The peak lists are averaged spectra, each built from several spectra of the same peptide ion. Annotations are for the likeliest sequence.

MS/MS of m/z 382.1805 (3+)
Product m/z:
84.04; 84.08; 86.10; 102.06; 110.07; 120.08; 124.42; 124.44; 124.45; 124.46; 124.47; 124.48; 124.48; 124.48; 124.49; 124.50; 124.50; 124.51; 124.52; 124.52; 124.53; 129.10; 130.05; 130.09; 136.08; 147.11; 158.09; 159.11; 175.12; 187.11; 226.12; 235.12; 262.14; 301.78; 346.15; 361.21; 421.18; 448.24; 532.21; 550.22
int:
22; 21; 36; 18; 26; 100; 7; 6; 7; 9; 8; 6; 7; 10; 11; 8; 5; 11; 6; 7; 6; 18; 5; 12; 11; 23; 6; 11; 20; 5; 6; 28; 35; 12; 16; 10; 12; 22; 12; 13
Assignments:
| m/z | ion |
|---|---|
| 120.08 | Imm-F |
| 262.14 | y2 |
| 235.12 | b2 |
| 110.07 | Imm-H |
| 147.11 | y1 |
| 84.04 | Imm-E-18 |
| 448.24 | y4 |
| 84.08 | Imm-K-17 |
| 129.10 | y1-18 |
| 102.06 | Imm-E |
| 346.15 | b3-18 |
| 550.22 | b5 |
| 130.09 | y1-17 |
| 421.18 | b4 |
| 532.21 | b5-18 |
| 159.11 | int SV-28 |
| 361.21 | y3 |
| 187.11 | int SV |
Best candidate: HPEGEFSVDK
Confidence in the match: 99%
Mods: none
Chemical formula: C50H73N13O18
Bonds covered: 7 of 9
Source protein: Protein YdhQ (ydhQ, P77552)
Taxon: Escherichia coli

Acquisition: The origin of the sample is Escherichia coli. Fragmentation: HCD.